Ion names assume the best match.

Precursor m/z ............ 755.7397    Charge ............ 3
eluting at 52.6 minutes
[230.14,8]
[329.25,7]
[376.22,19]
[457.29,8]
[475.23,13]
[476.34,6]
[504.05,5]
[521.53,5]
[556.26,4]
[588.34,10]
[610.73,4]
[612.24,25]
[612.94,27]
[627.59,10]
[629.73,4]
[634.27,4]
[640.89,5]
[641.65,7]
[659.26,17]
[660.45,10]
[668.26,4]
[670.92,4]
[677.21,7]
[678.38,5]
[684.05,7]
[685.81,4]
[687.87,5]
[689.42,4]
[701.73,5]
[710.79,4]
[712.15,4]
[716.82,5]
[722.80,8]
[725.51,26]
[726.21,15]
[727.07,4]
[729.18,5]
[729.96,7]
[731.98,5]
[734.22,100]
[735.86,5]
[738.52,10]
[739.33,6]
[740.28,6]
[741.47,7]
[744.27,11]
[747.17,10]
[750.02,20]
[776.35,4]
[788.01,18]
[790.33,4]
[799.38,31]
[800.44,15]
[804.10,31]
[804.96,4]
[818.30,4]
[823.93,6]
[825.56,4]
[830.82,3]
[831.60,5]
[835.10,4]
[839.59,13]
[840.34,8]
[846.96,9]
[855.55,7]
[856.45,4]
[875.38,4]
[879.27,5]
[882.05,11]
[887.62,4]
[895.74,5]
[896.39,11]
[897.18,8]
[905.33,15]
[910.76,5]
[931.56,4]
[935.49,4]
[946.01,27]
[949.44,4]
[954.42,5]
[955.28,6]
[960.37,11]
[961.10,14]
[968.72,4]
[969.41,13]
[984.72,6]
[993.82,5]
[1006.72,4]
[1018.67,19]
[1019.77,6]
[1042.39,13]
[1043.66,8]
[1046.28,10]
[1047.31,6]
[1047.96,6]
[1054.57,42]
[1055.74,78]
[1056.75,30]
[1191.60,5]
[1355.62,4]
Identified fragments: no assignments
Rank 1: not identified
Observed mass: 2264.197 Da

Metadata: Species: Homo sapiens. Experimental condition: material: cells (streptavidin-enriched proximity-labeled proteins); genotype: doxycycline-inducible AT1R-APEX overexpression; extract: biotin-streptavidin enrichment; method: TMT multiplexed labeling, Orbitrap. Protein digestion was performed with trypsin. The fragmentation method was CID. Fragment m/z values are accurate only to about 0.5.